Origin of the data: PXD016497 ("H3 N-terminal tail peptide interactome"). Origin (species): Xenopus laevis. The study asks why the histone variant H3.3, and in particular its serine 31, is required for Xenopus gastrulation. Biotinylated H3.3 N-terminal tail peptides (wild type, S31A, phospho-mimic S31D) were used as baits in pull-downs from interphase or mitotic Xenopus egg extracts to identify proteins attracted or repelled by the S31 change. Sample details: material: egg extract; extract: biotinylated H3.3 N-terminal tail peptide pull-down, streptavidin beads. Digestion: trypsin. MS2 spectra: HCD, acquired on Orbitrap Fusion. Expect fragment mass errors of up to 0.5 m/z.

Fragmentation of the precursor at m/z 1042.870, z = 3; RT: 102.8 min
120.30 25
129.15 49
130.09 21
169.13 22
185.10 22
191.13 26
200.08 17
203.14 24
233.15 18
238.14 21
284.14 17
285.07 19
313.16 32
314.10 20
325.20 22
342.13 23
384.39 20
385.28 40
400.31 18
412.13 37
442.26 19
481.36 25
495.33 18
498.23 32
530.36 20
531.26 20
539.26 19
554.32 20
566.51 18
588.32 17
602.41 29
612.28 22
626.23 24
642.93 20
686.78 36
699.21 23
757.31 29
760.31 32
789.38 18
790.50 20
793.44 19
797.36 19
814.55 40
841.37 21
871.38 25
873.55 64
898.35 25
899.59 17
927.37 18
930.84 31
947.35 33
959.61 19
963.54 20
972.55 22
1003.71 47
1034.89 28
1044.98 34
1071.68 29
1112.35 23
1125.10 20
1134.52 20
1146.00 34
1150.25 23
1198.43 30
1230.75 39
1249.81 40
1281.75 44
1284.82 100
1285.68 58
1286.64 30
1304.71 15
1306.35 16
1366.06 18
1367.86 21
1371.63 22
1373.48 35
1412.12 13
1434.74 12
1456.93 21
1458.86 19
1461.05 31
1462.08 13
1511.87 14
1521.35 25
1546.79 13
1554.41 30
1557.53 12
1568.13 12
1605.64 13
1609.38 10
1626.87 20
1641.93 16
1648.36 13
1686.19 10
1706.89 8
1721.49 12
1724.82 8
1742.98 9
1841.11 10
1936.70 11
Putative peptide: ANQAIQMACQNLVDPASSPSQVLSAATIVAK
ID confidence: confident, 99%
Mods: none
Molecular formula: C132H224N38O45S2
Matched intensity: 32%
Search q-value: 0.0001
Order taken from the database: A1-A4, C9-Q10, N11-L12, P15-A16, P19-Q21, S24-A25, T27-K31
Ion assignments: 129.15 [y1-18] | 169.13 [b2-17] | 200.08 [y2-18] | 385.28 [b4] | 498.23 [b5] | 531.26 [y5] | 602.41 [y6] | 626.23 [b6] | 642.93 [y13^2] | 757.31 [b7] | 760.31 [y8] | 790.50 [b15-18^2] | 871.38 [y18^2] | 873.55 [y9] | 972.55 [y10] | 1034.89 [y21^2] | 1150.25 [y23^2] | 1284.82 [y13] | 1285.68 [y13 isotope] | 1306.35 [y26-18^2] | 1371.63 [y27^2 or y14] | 1458.86 [y15] | 1511.87 [y16-18] | 1626.87 [y17] | 1724.82 [y18-17] | 1841.11 [y19]